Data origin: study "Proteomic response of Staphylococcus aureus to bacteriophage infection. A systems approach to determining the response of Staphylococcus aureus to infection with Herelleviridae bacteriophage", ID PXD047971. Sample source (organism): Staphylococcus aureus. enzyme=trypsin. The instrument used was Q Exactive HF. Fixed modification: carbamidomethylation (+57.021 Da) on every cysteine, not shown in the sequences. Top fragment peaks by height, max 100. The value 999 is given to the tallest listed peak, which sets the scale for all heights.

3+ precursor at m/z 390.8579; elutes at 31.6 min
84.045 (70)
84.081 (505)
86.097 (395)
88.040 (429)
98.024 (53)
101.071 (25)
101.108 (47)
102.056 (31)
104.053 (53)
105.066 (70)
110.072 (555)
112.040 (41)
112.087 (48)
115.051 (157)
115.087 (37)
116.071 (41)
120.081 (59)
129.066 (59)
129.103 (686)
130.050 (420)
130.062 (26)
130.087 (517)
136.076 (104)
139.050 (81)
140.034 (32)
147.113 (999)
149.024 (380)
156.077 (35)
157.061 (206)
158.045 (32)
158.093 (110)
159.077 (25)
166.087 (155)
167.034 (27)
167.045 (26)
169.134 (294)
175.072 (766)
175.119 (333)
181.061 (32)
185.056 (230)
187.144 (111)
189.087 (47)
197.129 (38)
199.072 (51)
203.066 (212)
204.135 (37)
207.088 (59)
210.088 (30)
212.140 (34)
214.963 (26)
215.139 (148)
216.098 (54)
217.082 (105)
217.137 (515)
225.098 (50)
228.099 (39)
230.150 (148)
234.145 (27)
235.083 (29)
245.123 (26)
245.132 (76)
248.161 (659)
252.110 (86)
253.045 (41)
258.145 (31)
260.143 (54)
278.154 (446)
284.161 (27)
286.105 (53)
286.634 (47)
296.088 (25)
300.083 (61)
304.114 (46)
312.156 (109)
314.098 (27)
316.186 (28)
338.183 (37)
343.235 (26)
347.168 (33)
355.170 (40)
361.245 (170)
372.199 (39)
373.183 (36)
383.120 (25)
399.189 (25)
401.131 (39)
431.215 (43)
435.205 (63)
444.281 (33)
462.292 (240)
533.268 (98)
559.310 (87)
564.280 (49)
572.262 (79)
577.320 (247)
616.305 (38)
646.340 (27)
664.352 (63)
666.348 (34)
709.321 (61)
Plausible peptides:
1. HNPIHHMER | 90%
PTMs: none | Elemental formula: C49H75N19O13S | Calculated mass: 1169.5512 Da | Error: +0.5 ppm | Intensity explained: 15%
Peak identities:
84.045	imm. E-H2O
86.097	imm. L/I
102.056	imm. E
104.053	imm. M
110.072	imm. H
112.087	imm. R-NH3
158.093	y1-NH3
175.119	y1
235.083	b2-NH3
252.110	b2
286.634	y4^2
435.205	y3
572.262	y4
709.321	y5